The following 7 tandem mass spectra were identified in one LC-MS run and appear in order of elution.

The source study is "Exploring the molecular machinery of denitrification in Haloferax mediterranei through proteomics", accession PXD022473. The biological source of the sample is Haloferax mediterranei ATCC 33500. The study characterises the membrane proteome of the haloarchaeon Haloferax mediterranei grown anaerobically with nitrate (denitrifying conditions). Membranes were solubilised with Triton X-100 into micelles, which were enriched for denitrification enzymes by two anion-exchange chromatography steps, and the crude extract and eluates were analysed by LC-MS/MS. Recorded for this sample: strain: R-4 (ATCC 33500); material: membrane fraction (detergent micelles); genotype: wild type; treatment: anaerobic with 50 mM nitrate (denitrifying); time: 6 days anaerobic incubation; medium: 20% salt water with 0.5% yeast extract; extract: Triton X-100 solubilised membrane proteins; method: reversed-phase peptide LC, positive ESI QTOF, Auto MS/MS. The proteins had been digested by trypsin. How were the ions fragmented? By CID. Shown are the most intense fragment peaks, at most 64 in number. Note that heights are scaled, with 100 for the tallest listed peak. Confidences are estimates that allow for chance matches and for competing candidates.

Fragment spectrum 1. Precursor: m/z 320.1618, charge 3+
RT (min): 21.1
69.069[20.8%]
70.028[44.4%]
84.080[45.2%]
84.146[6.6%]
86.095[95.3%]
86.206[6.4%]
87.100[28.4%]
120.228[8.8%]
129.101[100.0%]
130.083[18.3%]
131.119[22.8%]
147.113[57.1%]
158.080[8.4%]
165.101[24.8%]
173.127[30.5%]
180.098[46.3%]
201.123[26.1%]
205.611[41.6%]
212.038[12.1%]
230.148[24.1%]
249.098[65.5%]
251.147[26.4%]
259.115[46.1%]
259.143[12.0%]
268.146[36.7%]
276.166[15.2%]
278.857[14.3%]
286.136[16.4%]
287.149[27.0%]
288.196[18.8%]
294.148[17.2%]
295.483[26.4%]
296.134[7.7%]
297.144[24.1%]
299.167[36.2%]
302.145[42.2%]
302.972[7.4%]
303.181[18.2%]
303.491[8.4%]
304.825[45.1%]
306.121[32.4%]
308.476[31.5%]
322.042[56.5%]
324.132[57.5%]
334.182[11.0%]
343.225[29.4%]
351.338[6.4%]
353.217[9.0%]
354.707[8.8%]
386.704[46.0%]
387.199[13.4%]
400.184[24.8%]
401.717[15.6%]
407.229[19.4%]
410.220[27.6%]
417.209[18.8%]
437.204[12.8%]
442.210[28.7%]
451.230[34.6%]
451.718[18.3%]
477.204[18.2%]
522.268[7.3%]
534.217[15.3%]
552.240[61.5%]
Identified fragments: 84.080 (Imm-K-NH3); 86.095 (Imm-L/I); 129.101 (y1-H2O); 147.113 (y1); 230.148 (y2-CH4SO); 294.148 (y2); 296.134 (a3); 306.121 (b3-H2O); 324.132 (b3); 354.707 (y6-CH4SO²⁺); 386.704 (y6²⁺); 407.229 (y3); 451.230 (y7²⁺); 522.268 (y4); 552.240 (b5)
Proposed peptide: GEHLDIM(ox)K
Conf.: 99%
Formula: C40H67N11O14S
Order not shown by the fragments: none

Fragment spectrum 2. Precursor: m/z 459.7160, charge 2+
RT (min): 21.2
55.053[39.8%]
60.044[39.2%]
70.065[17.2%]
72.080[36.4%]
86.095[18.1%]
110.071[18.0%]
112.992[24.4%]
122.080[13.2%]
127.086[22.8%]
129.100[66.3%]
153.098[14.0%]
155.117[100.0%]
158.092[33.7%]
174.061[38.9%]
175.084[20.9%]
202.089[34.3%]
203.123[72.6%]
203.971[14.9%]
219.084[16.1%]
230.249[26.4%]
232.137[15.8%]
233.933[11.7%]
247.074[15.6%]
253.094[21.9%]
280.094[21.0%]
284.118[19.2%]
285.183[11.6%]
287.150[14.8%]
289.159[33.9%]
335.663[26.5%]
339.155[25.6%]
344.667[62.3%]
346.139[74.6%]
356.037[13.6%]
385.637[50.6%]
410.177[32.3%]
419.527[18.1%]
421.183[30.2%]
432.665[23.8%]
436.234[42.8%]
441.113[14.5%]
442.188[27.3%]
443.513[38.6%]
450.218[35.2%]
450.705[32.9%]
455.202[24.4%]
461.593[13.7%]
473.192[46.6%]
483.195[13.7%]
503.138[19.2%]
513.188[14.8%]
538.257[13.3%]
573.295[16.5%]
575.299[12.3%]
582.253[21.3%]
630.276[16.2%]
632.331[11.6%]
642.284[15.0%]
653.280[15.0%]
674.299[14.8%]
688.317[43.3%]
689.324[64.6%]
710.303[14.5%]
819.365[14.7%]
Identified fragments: 72.080 (Imm-V); 110.071 (Imm-H); 158.092 (y1-NH3); 203.123 (a2); 232.137 (y2); 287.150 (y5²⁺); 289.159 (y3); 335.663 (y6-H2O²⁺); 344.667 (y6²⁺); 346.139 (b3); 410.177 (y7²⁺); 436.234 (y4); 450.705 (precursor-H2O²⁺); 483.195 (b4); 573.295 (y5); 630.276 (b5); 688.317 (y6); 819.365 (y7)
Proposed peptide: VMDHFGGR
Conf.: 99%
Formula: C39H59N13O11S
Order not shown by the fragments: G7-R8

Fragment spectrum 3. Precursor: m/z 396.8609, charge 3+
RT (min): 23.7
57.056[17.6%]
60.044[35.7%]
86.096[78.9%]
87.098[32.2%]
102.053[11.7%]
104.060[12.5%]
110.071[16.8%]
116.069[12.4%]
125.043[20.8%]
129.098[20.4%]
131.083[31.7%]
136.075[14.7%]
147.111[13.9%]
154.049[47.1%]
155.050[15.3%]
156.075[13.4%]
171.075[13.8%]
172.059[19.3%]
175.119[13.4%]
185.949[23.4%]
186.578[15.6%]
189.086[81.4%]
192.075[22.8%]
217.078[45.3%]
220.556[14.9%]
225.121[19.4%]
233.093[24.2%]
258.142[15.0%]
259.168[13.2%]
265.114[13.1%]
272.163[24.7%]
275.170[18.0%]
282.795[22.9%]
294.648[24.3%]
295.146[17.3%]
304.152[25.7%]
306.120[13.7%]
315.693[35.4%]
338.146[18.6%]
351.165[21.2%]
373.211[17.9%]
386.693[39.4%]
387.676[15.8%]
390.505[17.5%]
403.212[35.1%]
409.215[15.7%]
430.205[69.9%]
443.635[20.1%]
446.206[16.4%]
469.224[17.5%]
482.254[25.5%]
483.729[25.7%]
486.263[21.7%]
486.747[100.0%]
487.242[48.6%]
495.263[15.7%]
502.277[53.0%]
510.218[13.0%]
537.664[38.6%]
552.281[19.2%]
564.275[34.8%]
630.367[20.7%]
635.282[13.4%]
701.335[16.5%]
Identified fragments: 60.044 (a1); 86.096 (Imm-L/I); 110.071 (Imm-H); 136.075 (Imm-Y); 175.119 (y1); 189.086 (a2); 217.078 (b2); 338.146 (int. AHE); 386.693 (y6²⁺); 409.215 (int. LSAH); 430.205 (y7²⁺); 486.747 (y8²⁺); 564.275 (y4); 701.335 (y5)
Proposed peptide: SELSAHEYPR
Conf.: 99%
Formula: C51H77N15O18
Order not shown by the fragments: S1-E2, E7-P9

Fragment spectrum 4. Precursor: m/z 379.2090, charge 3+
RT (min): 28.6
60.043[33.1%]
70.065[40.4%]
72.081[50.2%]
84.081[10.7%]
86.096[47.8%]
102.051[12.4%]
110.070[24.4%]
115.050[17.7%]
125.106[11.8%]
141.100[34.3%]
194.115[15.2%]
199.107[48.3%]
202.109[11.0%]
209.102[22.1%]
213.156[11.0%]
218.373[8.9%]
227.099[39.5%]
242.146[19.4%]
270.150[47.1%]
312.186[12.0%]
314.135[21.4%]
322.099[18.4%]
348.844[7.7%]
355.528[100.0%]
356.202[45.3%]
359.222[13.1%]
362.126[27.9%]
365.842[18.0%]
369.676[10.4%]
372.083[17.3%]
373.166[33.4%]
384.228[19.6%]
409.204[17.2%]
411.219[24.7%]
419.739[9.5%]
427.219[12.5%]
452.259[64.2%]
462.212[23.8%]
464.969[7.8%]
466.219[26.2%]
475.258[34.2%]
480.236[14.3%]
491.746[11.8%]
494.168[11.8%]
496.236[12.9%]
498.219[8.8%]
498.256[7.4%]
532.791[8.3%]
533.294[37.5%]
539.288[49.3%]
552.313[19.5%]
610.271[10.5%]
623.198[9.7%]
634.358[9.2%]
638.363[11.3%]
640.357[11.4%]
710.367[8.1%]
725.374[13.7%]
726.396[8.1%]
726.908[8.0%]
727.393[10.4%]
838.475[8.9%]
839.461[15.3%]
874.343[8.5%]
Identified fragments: 60.043 (Imm-S); 70.065 (Imm-P); 72.081 (Imm-V); 84.081 (Imm-K-NH3); 86.096 (Imm-L/I); 110.070 (Imm-H); 141.100 (a2); 270.150 (y5²⁺); 355.528 (y10³⁺); 411.219 (b4); 419.739 (y8²⁺); 427.219 (int. PELS); 452.259 (y4); 475.258 (y9-H2O²⁺); 480.236 (b5-H2O); 498.256 (b5); 532.791 (y10²⁺); 539.288 (y5); 638.363 (y6); 838.475 (y8)
Proposed peptide: APELSVSPHAK
Conf.: 99%
Formula: C50H82N14O16
Order not shown by the fragments: P2-E3, P8-K11

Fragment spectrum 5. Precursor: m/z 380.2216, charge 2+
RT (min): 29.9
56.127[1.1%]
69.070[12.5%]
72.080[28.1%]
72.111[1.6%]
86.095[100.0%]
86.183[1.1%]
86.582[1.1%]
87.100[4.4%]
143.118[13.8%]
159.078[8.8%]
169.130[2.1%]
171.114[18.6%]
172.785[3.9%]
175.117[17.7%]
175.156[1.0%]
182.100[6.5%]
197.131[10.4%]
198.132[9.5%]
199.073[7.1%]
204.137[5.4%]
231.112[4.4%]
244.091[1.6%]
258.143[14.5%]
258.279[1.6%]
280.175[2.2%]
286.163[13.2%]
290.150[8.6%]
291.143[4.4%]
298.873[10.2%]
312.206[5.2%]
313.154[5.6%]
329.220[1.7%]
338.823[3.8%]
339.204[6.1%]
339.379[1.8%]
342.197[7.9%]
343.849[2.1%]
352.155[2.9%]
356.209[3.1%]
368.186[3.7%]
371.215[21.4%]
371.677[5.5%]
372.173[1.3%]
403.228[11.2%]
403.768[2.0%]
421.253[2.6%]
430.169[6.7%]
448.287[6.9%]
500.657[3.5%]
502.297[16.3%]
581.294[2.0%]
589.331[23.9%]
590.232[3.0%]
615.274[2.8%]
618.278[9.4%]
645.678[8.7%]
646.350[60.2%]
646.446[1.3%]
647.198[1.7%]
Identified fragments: 72.080 (Imm-V); 86.095 (Imm-L/I); 87.100 (Imm-L/I 13C); 143.118 (a2); 171.114 (b2); 175.117 (y1); 258.143 (b3); 286.163 (y5-H2O²⁺); 290.150 (y2); 339.204 (b4-H2O); 371.215 (precursor-H2O²⁺); 403.228 (y3); 502.297 (y4); 589.331 (y5); 646.350 (y6)
Proposed peptide: IGSVLDR
Conf.: 99%
Formula: C32H58N10O11
Order not shown by the fragments: none

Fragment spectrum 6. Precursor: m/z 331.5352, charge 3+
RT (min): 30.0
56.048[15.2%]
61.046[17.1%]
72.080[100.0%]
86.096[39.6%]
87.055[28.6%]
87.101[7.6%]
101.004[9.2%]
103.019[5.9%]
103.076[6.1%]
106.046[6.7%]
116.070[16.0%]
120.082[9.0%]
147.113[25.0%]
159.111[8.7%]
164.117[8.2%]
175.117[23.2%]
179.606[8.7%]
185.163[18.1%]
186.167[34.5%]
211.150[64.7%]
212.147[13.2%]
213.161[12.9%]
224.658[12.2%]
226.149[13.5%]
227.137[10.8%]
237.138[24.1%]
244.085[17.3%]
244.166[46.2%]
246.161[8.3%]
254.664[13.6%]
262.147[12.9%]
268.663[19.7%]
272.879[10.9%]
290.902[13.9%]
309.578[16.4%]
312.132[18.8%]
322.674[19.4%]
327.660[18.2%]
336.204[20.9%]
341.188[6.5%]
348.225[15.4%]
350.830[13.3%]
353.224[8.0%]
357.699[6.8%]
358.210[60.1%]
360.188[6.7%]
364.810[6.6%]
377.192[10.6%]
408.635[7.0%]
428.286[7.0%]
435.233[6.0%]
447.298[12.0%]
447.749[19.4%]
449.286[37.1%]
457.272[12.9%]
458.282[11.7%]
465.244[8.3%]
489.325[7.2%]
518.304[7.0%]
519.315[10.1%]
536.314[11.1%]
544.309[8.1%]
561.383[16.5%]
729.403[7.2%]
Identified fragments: 72.080 (Imm-V); 86.096 (Imm-L/I); 87.055 (Imm-N); 87.101 (Imm-L/I 13C); 147.113 (y1); 179.606 (y3²⁺); 227.137 (y2-NH3); 237.138 (b2); 244.166 (y2); 268.663 (b5²⁺); 336.204 (b3); 341.188 (y3-NH3); 358.210 (y3); 449.286 (b4); 457.272 (y4); 518.304 (b5-H2O); 536.314 (b5); 544.309 (y5)
Proposed peptide: VHVISVNPK
Conf.: 99%
Formula: C45H77N13O12
Order not shown by the fragments: V1-H2

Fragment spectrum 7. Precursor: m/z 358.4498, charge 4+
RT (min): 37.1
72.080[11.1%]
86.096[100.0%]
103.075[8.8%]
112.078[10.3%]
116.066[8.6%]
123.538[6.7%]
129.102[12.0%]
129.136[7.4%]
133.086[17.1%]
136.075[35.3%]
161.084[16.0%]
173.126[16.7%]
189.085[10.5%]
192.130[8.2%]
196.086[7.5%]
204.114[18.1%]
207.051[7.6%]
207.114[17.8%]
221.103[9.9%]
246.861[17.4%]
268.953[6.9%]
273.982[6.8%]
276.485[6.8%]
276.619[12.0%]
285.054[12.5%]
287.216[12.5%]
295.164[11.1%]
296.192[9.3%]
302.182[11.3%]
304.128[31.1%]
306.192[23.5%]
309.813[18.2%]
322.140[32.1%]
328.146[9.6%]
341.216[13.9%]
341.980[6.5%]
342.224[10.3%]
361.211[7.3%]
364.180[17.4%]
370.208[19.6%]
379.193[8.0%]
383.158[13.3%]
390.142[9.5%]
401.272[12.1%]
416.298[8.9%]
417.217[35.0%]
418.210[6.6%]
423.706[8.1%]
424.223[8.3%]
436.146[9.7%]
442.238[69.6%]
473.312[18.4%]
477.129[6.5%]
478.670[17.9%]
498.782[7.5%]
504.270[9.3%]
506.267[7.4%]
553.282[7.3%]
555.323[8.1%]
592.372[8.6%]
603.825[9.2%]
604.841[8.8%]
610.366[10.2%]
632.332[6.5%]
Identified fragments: 86.096 (Imm-L/I); 136.075 (Imm-Y); 207.114 (a2); 295.164 (y8³⁺); 304.128 (b3-H2O); 322.140 (b3); 361.211 (y6-H2O²⁺); 370.208 (y6²⁺); 416.298 (y3); 417.217 (b4-H2O); 442.238 (y8²⁺); 473.312 (y4); 498.782 (y9²⁺); 555.323 (y10²⁺)
Proposed peptide: AYSLIGSEHGIKR
Conf.: 99%
Formula: C63H103N19O19
Order not shown by the fragments: A1-S3, G6-S7, E8-H9, I11-R13